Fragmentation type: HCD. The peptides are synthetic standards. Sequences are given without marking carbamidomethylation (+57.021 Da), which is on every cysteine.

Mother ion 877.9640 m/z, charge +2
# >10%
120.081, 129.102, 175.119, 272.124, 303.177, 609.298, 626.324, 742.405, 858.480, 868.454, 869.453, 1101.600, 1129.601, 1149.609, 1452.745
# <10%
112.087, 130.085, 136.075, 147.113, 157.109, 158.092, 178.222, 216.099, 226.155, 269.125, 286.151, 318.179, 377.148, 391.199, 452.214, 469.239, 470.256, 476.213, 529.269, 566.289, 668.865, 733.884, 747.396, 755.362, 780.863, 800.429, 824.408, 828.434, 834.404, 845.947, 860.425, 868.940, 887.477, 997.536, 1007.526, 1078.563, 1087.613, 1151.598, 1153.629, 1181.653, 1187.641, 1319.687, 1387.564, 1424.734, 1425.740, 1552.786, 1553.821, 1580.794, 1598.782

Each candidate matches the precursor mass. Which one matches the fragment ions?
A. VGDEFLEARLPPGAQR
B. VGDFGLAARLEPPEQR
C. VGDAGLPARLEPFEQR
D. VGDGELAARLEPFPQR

Best fit: B
b and y ions that find a matching peak: 7 for A, 15 for B, 7 for C and 8 for D.

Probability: 99%
Fragment annotation: 112.087 R-NH3 immonium | 120.081 F immonium | 129.102 a2 | 157.109 y1-H2O | 158.092 y1-NH3 | 175.119 y1 | 272.124 b3 | 286.151 y2-NH3 | 303.177 y2 | 318.179 int. FGL | 377.148 int. GDFG | 452.214 int. PPEQ | 476.213 b5 | 529.269 y4 | 609.298 y5-NH3 | 626.324 y5 | 668.865 y12²⁺ | 733.884 y13-NH3²⁺ | 742.405 y13²⁺ | 755.362 y6 | 828.434 y15²⁺ | 868.454 y7 | 869.453 prec-NH3²⁺ | 887.477 b9 | 1007.526 y8-NH3 | 1078.563 y9-NH3 | 1101.600 a11 | 1129.601 b11 | 1149.609 y10-NH3 | 1319.687 y12-NH3 | 1452.745 b14 | 1580.794 b15